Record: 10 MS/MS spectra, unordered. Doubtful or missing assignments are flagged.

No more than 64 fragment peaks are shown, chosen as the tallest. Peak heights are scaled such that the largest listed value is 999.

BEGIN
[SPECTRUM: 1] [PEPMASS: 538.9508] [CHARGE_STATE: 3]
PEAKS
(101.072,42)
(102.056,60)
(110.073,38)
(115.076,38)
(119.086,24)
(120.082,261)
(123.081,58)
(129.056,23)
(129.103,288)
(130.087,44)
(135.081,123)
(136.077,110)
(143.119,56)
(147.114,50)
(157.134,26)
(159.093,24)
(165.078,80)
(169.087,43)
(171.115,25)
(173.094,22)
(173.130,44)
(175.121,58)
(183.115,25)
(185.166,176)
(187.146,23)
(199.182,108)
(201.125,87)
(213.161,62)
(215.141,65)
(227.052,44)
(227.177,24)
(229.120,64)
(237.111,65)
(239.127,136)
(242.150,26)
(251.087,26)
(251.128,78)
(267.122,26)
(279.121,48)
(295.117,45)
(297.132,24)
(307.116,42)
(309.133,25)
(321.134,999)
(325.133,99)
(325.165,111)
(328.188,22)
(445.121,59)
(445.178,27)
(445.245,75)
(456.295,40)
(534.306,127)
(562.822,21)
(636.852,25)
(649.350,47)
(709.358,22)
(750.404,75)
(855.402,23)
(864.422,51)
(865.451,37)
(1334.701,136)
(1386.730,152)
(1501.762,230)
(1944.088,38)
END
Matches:
#1 LDDFFKVTGSLSSAK, 90%
Molecular formula: C73H115N17O24
Monoisotopic mass: 1613.8301 Da
Intensity explained: 26%
Neutral mass: 1613.831 Da
Order taken from the database: D3-F4, F5-V7, G9-A14
Assigned peaks:
* 120.08 = immonium F
* 129.10 = y1-18
* 130.09 = y1-17
* 147.11 = y1
* 201.13 = a2
* 229.12 = b2
* 562.82 = y11^2+
* 649.35 = y7
* 750.40 = y8
* 865.45 = b7
* 1386.73 = y13
* 1501.76 = y14

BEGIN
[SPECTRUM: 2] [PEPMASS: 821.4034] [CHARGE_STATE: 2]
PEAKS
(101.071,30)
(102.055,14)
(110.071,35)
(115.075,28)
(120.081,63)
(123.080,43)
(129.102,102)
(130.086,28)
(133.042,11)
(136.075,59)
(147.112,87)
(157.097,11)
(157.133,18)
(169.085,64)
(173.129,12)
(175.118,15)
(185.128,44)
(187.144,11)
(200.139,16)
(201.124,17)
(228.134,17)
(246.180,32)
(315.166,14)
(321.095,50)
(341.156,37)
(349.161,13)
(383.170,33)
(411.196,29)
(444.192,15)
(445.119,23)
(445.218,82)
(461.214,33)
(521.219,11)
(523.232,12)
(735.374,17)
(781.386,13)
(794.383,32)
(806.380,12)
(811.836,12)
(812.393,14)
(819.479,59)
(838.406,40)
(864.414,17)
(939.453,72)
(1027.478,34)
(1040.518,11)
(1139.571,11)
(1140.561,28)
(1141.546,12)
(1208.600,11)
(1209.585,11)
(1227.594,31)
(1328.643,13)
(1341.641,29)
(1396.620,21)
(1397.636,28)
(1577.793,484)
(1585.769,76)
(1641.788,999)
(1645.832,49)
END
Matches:
#1 [Acetyl]-M[Oxidation]MLSTEGREGFVVK, 45%
#2 [Acetyl]-MM[Oxidation]LSTEGREGFVVK, 40%
The peaks do not settle the modification site.
Neutral mass: 1640.792 Da
Assigned peaks for the leading candidate:
* 102.06 = immonium E
* 120.08 = immonium F
* 129.10 = y1-18
* 130.09 = y1-17
* 147.11 = y1
* 246.18 = y2
* 321.10 = b2
* 812.39 = prec-18^2+
* 1396.62 = b12
* 1641.79 = prec

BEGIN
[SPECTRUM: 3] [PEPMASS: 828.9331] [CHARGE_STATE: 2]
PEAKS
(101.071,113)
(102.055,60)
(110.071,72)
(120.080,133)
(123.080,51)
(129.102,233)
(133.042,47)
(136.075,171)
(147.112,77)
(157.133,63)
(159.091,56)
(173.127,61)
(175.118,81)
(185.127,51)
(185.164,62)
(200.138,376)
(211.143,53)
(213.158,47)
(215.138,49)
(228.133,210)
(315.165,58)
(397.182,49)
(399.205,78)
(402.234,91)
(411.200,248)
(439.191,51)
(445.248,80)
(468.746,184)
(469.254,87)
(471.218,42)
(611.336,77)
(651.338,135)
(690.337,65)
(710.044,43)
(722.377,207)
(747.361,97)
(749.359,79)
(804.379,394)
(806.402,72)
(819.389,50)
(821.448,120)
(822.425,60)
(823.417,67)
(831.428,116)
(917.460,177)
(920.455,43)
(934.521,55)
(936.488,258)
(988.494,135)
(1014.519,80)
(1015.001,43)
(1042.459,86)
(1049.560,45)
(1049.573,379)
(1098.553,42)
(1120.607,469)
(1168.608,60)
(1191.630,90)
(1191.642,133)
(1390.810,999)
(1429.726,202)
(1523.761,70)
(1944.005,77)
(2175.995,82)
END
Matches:
#1 NISSSSFLVAGGYQVK, 90%
Molecular formula: C74H117N19O24
Monoisotopic mass: 1655.8519 Da
Intensity explained: 28%
Neutral mass: 1655.852 Da
Order taken from the database: N1-I2, S4-L8, G11-V15
Assigned peaks:
* 101.07 = immonium Q
* 120.08 = immonium F
* 129.10 = y1-18
* 136.08 = immonium Y
* 147.11 = y1
* 200.14 = a2
* 228.13 = b2
* 315.17 = b3
* 471.22 = b5-18
* 651.34 = y6
* 722.38 = y7
* 819.39 = b8-17
* 821.45 = y8
* 917.46 = b9-18
* 1429.73 = y14

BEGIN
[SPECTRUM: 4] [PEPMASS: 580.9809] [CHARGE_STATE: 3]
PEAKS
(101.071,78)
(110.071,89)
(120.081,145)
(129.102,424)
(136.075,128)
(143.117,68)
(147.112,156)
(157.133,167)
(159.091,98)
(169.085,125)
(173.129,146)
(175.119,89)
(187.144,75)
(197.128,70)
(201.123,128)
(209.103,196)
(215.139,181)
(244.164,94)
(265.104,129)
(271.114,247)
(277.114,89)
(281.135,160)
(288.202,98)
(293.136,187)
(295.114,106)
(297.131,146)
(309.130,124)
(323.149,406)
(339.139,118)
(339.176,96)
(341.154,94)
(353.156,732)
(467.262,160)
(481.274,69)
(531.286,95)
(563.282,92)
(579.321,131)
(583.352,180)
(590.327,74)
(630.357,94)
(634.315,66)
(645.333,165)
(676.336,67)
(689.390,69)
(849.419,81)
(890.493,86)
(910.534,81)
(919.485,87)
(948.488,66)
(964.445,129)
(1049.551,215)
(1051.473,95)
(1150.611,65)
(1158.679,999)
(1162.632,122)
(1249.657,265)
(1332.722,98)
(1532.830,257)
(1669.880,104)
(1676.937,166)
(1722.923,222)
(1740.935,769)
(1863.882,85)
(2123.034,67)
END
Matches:
#1 AHSIQIM[Oxidation]KVEEIAAGK, 90%
Molecular formula: C75H129N21O24S
Monoisotopic mass: 1739.9240 Da
Intensity explained: 21%
Neutral mass: 1739.921 Da
Order taken from the database: S3-I4, Q5-G15
Assigned peaks:
* 101.07 = immonium Q
* 110.07 = immonium H
* 129.10 = y1-18
* 147.11 = y1
* 209.10 = b2
* 1332.72 = y12
* 1532.83 = y14
* 1669.88 = y15
* 1740.94 = prec

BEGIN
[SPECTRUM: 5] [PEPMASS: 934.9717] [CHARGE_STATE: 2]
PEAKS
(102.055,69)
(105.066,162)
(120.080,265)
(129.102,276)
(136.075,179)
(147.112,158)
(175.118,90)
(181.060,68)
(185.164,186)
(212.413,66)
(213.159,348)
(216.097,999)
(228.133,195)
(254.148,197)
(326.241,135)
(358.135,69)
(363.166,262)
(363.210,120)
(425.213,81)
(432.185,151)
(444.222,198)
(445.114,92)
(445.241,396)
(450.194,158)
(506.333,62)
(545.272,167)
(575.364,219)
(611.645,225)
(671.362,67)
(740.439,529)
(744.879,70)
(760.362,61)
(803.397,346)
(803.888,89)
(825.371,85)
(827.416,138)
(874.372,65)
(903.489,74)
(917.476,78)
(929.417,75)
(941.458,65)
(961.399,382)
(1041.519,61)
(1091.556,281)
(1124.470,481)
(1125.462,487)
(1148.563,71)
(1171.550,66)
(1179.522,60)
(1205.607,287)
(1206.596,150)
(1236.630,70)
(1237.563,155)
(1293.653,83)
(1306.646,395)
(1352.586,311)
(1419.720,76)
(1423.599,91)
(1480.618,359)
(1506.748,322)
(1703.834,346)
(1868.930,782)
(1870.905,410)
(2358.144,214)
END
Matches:
#1 SQFSLTNGMYPHKLVF, 99%
Molecular formula: C87H129N21O23S
Monoisotopic mass: 1867.9291 Da
Intensity explained: 39%
Neutral mass: 1867.929 Da
Order taken from the database: S1-Q2, G8-M9, P11-H12, K13-V15
Assigned peaks:
* 120.08 = immonium F
* 136.08 = immonium Y
* 216.10 = b2
* 363.17 = b3
* 363.21 = PHK internal
* 432.19 = b4-18
* 450.19 = b4
* 506.33 = y4
* 545.27 = b5-18
* 575.36 = PHKLV internal
* 740.44 = y6
* 744.88 = y13-18^2+
* 760.36 = b7-18
* 827.42 = y14^2+
* 903.49 = y7
* 1091.56 = y9
* 1205.61 = y10
* 1306.65 = y11
* 1419.72 = y12
* 1506.75 = y13
* 1703.83 = b15

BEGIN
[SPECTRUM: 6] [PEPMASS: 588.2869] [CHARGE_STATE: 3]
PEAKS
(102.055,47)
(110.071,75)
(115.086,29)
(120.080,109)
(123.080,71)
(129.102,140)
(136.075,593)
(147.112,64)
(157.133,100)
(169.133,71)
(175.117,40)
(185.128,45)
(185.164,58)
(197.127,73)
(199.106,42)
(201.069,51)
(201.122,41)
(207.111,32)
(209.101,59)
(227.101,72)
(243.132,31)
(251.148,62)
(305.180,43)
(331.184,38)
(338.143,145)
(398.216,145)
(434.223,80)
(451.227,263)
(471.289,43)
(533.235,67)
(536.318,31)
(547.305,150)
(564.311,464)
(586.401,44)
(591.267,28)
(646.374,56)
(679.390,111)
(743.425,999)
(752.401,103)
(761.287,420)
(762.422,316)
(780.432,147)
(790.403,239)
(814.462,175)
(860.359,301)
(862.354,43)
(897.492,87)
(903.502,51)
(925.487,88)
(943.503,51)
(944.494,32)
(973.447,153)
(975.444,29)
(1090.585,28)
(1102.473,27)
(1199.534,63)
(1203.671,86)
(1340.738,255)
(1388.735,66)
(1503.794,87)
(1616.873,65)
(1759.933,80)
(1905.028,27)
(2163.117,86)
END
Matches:
#1 GMEERIQEEAGC[Carbamidomethyl]LIK, 60%
Neutral mass: 1761.839 Da
Assigned peaks:
* 102.06 = immonium E
* 129.10 = y1-18
* 147.11 = y1
* 331.18 = y6^2+
* 451.23 = y8-18^2+
* 790.40 = y7
* 973.45 = b8
* 1102.47 = b9

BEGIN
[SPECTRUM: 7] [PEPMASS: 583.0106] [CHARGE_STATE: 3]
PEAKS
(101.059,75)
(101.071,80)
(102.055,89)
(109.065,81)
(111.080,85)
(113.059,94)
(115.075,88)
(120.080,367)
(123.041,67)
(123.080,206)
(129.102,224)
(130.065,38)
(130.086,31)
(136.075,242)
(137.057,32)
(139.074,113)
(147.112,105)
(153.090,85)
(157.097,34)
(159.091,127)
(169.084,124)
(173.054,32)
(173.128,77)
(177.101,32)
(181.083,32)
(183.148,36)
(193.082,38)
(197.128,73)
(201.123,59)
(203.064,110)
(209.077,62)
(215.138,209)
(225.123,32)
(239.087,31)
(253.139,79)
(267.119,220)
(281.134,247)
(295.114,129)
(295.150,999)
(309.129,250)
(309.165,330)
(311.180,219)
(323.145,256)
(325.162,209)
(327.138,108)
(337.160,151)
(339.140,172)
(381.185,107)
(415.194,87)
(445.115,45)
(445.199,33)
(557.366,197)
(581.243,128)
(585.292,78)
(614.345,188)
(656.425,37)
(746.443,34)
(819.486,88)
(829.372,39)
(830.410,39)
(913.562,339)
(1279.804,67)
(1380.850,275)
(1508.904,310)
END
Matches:
#1 LTNKATLWYVPLSLK, 90%
Molecular formula: C84H135N19O21
Monoisotopic mass: 1746.0080 Da
Intensity explained: 15%
Neutral mass: 1746.010 Da
Order taken from the database: L1-T2, N3-W8, P11-L14
Assigned peaks:
* 129.10 = y1-18
* 130.09 = y1-17
* 136.08 = immonium Y
* 147.11 = y1
* 159.09 = immonium W
* 197.13 = b2-18
* 215.14 = b2
* 557.37 = y5
* 656.43 = y6
* 819.49 = y7

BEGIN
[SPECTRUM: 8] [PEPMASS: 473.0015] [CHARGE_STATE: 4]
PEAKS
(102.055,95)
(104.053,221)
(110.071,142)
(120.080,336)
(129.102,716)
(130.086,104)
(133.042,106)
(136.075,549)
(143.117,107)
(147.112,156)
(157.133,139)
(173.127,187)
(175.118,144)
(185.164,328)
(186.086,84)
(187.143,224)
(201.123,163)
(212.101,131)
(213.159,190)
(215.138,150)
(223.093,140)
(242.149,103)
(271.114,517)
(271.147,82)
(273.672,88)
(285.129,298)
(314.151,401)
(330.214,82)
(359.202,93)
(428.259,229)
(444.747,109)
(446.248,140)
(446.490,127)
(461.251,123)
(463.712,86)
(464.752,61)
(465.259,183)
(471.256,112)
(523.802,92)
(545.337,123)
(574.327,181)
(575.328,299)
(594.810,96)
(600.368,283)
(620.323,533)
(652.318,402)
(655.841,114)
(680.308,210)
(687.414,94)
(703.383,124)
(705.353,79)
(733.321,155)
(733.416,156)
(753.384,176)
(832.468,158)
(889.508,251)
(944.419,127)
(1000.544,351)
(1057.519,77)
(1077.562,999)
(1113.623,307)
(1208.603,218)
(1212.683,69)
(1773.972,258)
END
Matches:
#1 C[Carbamidomethyl]SRYLYTLVITDKEK, 99%
Molecular formula: C84H137N21O26S
Monoisotopic mass: 1887.9764 Da
Intensity explained: 27%
Neutral mass: 1887.977 Da
Order taken from the database: C1-L5, T11-E14
Assigned peaks:
* 102.06 = immonium E
* 129.10 = y1-18
* 130.09 = y1-17
* 133.04 = a1
* 136.08 = immonium Y
* 147.11 = y1
* 463.71 = b7-18^2+
* 523.80 = y9^2+
* 620.32 = y5
* 652.32 = a5
* 680.31 = b5
* 733.42 = y6
* 832.47 = y7
* 944.42 = b7
* 1057.52 = b8

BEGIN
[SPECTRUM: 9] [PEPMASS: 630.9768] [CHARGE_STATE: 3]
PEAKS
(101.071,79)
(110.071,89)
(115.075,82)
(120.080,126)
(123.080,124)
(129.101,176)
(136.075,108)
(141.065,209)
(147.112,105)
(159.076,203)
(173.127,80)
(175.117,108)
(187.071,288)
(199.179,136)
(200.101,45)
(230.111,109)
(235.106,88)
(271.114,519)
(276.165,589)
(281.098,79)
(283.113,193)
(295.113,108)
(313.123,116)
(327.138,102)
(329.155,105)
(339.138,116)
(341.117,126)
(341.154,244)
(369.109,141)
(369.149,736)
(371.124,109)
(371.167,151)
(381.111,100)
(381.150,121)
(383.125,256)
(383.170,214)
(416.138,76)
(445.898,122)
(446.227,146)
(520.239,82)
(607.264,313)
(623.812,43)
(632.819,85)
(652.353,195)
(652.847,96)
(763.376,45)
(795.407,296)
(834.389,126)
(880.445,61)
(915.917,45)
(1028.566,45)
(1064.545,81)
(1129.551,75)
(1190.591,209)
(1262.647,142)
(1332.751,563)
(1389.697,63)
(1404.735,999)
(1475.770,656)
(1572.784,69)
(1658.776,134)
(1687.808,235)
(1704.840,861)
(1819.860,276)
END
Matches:
#1 ADDNATIRVTNLSEDTR, 99%
Molecular formula: C75H127N25O32
Monoisotopic mass: 1889.9079 Da
Intensity explained: 43%
Neutral mass: 1889.909 Da
Order taken from the database: I7-T10, N11-L12, S13-D15
Assigned peaks:
* 159.08 = a2
* 175.12 = y1
* 187.07 = b2
* 276.17 = y2
* 416.14 = b4
* 607.26 = y5
* 652.35 = y11^2+
* 795.41 = y14^2+
* 834.39 = y7
* 1404.74 = y12
* 1475.77 = y13
* 1572.78 = y14-17
* 1687.81 = y15-17
* 1704.84 = y15
* 1819.86 = y16

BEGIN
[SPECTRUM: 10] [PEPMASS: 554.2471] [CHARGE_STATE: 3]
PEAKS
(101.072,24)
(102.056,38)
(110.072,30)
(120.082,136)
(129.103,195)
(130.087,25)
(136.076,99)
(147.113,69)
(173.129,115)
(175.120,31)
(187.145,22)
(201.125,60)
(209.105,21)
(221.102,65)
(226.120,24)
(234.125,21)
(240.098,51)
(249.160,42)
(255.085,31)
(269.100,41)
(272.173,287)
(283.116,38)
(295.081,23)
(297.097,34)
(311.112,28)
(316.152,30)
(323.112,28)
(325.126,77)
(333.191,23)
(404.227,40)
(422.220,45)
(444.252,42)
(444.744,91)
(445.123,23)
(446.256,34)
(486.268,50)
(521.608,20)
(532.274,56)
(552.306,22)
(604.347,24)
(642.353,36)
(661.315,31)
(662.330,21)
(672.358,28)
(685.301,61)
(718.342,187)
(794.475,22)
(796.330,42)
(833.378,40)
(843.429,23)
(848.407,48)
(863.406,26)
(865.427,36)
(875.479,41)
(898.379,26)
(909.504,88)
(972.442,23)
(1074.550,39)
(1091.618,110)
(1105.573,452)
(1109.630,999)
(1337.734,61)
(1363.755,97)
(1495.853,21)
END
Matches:
#1 YKDM[Oxidation]NQFGEGEQAK, 90%
Molecular formula: C70H105N19O26S
Monoisotopic mass: 1659.7199 Da
Intensity explained: 23%
Neutral mass: 1659.719 Da
Order taken from the database: Y1-K2, D3-Q6, G10-A13
Assigned peaks:
* 101.07 = immonium Q
* 102.06 = immonium E
* 120.08 = immonium F
* 129.10 = y1-18
* 130.09 = y1-17
* 136.08 = immonium Y
* 147.11 = y1
* 201.13 = y2-17
* 269.10 = b4-17^2+
* 532.27 = y5
* 661.32 = y6
* 685.30 = y12^2+
* 718.34 = y7
* 796.33 = b6

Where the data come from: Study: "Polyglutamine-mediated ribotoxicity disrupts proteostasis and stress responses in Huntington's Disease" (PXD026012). Species in the dataset: Homo sapiens and Mus musculus. The study asks how polyglutamine-expanded huntingtin disrupts translation, leading to ribosome pausing, collisions and eIF5A depletion in Huntington's disease models. Proteomics was done on isolated polysomes, including RNase-digested polysomes, and on detergent-resistant aggregate fractions from HD mouse brain and cultured cells. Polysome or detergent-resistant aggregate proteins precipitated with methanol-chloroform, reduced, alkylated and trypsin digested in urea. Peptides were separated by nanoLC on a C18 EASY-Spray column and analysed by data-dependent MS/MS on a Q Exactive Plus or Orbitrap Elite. Digestion was done with trypsin. Peaks come from MaxQuant's processed lists, in which most multiply charged fragments are given as 1+.